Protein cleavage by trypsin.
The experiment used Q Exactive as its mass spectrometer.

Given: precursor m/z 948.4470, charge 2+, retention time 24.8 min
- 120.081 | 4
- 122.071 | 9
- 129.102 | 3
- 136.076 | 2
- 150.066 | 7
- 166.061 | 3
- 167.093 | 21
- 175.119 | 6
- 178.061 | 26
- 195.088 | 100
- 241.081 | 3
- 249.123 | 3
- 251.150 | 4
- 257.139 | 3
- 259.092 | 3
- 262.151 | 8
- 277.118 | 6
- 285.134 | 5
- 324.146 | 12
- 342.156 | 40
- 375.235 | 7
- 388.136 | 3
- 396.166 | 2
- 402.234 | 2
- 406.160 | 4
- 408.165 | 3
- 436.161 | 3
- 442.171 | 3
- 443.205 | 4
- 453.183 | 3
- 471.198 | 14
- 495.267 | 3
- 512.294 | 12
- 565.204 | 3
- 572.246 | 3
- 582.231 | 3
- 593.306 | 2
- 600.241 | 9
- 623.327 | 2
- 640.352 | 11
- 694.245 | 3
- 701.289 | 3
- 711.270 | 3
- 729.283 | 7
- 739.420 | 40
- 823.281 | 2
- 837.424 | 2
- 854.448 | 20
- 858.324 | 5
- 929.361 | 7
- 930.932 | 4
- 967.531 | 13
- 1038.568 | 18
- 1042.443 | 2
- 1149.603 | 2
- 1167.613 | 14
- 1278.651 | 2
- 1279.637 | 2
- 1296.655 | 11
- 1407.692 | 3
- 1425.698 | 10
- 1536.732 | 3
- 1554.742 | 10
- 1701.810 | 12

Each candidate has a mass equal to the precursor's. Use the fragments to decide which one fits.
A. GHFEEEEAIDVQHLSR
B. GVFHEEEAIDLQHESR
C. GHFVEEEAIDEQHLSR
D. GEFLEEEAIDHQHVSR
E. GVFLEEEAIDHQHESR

GHFEEEEAIDVQHLSR (A). Per candidate, the matched b and y ions number 22 for A, 2 for B, 9 for C, 2 for D and 2 for E.

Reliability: 99%
Ion assignments:
m/z 120.081: immonium F
m/z 167.093: a2
m/z 175.119: y1
m/z 195.088: b2
m/z 241.081: internal-EE-H2O
m/z 249.123: internal-FE-CO
m/z 251.150: internal-HL
m/z 257.139: internal-HF-CO
m/z 259.092: internal-EE
m/z 262.151: y2
m/z 277.118: internal-FE
m/z 285.134: internal-HF
m/z 324.146: b3-H2O
m/z 342.156: b3
m/z 375.235: y3
m/z 388.136: internal-EEE
m/z 406.160: internal-FEE
m/z 443.205: a4
m/z 453.183: b4-H2O
m/z 471.198: b4
m/z 495.267: y4-NH3
m/z 512.294: y4
m/z 572.246: a5
m/z 582.231: b5-H2O
m/z 600.241: b5
m/z 623.327: y5-NH3
m/z 640.352: y5
m/z 701.289: a6
m/z 711.270: b6-H2O
m/z 729.283: b6
m/z 739.420: y6
m/z 837.424: y7-NH3
m/z 854.448: y7
m/z 858.324: b7
m/z 929.361: b8
m/z 967.531: y8
m/z 1038.568: y9
m/z 1042.443: b9
m/z 1149.603: y10-H2O
m/z 1167.613: y10
m/z 1278.651: y11-H2O
m/z 1279.637: y11-NH3
m/z 1296.655: y11
m/z 1407.692: y12-H2O
m/z 1425.698: y12
m/z 1536.732: y13-H2O
m/z 1554.742: y13
m/z 1701.810: y14